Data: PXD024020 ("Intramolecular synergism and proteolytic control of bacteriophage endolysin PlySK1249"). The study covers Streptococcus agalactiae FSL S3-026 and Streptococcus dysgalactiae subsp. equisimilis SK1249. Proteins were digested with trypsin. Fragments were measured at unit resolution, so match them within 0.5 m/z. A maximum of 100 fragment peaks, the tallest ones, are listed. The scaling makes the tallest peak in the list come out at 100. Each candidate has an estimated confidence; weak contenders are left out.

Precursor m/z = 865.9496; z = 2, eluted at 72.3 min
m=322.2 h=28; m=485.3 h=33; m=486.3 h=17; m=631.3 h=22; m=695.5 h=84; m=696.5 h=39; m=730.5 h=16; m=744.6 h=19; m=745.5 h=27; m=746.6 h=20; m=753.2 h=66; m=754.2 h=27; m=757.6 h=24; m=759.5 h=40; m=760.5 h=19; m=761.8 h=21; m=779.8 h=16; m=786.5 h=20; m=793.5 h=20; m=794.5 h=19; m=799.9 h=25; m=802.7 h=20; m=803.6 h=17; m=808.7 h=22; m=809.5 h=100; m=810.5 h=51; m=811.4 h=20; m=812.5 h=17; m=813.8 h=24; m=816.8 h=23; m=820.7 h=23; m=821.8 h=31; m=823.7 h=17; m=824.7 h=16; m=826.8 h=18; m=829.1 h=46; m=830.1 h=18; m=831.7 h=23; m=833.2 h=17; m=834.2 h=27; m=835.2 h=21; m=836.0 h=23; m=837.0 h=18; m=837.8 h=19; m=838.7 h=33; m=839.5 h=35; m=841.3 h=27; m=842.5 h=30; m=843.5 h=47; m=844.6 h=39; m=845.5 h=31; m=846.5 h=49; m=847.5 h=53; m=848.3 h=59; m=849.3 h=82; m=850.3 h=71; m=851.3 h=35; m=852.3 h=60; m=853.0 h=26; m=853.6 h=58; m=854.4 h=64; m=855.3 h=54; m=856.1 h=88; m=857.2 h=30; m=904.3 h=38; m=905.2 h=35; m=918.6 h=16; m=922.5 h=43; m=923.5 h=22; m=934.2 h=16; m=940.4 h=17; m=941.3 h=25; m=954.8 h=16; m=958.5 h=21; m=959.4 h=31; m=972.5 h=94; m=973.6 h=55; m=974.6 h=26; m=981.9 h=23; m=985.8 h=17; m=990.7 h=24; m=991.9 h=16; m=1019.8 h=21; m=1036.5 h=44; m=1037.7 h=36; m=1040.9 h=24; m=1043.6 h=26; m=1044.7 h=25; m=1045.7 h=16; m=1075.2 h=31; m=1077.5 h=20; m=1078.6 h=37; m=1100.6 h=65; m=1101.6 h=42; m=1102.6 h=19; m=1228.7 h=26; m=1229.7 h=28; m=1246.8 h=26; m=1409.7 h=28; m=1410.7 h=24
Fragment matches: 322.2 is y2, 485.3 is y3, 631.3 is b5, 695.5 is y5, 696.5 is y5 isotope, 753.2 is y12++, 759.5 is b7, 760.5 is b7 isotope, 809.5 is y6, 810.5 is y6 isotope, 922.5 is b8, 923.5 is b8 isotope, 972.5 is y7, 973.6 is y7 isotope, 1036.5 is b9, 1037.7 is b9 isotope, 1043.6 is y8, 1100.6 is y9, 1101.6 is y9 isotope, 1228.7 is y10, 1229.7 is b11-NH3, 1246.8 is b11, 1409.7 is b12, 1410.7 is b12 isotope
Best match: ILFEQGAYNPLYFR (99%)
Modifications: none | Chemical formula: C84H119N19O21 | Precursor mass error: +1.1 ppm | Share of listed intensity explained: 32% | Backbone bonds with an ion: 9 of 13 | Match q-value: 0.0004 | Neutral mass: 1729.885 Da